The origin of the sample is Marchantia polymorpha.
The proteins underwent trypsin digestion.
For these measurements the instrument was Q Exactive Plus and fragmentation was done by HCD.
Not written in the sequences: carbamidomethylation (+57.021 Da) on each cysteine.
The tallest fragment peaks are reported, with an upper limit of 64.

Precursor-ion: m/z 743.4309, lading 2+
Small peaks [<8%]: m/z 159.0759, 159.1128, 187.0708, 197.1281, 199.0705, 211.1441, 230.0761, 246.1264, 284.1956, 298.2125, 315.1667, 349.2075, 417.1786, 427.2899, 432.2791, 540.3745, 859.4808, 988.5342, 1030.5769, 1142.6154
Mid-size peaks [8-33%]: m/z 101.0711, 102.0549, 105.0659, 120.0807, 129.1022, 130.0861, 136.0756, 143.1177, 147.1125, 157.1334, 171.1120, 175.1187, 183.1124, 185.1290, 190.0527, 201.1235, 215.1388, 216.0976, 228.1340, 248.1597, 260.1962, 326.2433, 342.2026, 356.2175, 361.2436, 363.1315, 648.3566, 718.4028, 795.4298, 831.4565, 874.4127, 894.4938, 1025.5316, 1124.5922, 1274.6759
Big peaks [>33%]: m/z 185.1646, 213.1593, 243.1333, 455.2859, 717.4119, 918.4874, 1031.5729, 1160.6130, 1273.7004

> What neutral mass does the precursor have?
Take the m/z, subtract 1.00728, multiply what remains by 2, and you get 1484.847 Da.

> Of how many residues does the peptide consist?
Peptide length = 14 residues.

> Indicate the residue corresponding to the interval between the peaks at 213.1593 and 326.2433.
The separation is 113.0840, consistent with leucine or isoleucine (L/I) at residue mass 113.0841.

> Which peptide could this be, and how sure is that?
LVLELSNPSTATLK
Estimated confidence: very high, 99%

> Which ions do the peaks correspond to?
- 102.05: Imm-E
- 129.10: y1-H2O
- 130.09: y1-NH3
- 147.11: y1
- 183.11: int(LS-H2O)
- 185.16: a2
- 197.13: int(TL-H2O)
- 201.12: int(LS)
- 213.16: b2
- 215.14: int(TL)
- 243.13: int(LE)
- 260.20: y2
- 315.17: int(LSN)
- 326.24: b3
- 342.20: int(VLE)
- 356.22: int(LEL)
- 361.24: y3
- 427.29: a4
- 432.28: y4
- 455.29: b4
- 717.41: y7
- 831.46: y8
- 918.49: y9
- 1031.57: y10
- 1160.61: y11
- 1273.70: y12
Probable co-eluting peptide: TNM[Oxidation]VMVFGEITTK/2 at m/z 743.87, with b2 216.10, y2 248.16, y3 349.21, b3 363.13, y6 648.36, y8 894.49, y9 1025.53, y10 1124.59